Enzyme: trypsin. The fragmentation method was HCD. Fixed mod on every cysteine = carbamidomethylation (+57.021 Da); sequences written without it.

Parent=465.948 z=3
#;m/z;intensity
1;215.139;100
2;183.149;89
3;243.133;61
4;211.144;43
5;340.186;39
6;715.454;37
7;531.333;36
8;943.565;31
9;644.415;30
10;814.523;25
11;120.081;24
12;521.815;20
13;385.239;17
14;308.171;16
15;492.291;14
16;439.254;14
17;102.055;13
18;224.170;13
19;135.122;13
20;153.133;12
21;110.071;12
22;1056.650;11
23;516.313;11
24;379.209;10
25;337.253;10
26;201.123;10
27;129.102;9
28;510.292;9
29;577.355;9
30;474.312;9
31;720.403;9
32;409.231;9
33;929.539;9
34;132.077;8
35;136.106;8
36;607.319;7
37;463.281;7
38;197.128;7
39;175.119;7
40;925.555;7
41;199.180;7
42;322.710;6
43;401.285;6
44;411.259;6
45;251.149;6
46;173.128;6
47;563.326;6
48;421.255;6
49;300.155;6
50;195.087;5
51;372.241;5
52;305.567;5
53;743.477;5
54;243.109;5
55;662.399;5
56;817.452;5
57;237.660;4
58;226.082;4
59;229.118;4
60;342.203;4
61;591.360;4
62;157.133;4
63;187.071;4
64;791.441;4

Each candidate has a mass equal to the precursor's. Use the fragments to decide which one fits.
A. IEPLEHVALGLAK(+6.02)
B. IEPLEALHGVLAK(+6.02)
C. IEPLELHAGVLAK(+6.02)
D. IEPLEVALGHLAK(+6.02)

IEPLEVALGHLAK(+6.02), option D. How many b and y ions match? 9 for A, 11 for B, 9 for C and 15 for D.

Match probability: 99%
Matched peaks:
215.139: a(2)
183.149: int(PL-CO)
243.133: b(2)
211.144: int(PL)
340.186: b(3)
715.454: y(7)
531.333: y(5)
943.565: y(9)
644.415: y(6)
814.523: y(8)
385.239: y(11) 3+
308.171: int(LGH)
439.254: int(PLEV)
102.055: imm(E)
224.170: y(2)
135.122: y(1)-H2O
153.133: y(1)
110.071: imm(H)
1056.650: y(10)
379.209: int(ALGH)
337.253: y(3)
201.123: int(EV-CO)
510.292: int(PLEVA)
577.355: y(11) 2+
474.312: y(4)
136.106: y(1)-NH3
463.281: y(9)-H2O 2+
925.555: y(9)-H2O
322.710: y(6) 2+
251.149: int(HL)
421.255: int(LGHL)
300.155: int(EVA)
195.087: int(GH)
237.660: y(4) 2+
229.118: int(EV)
342.203: int(LEV)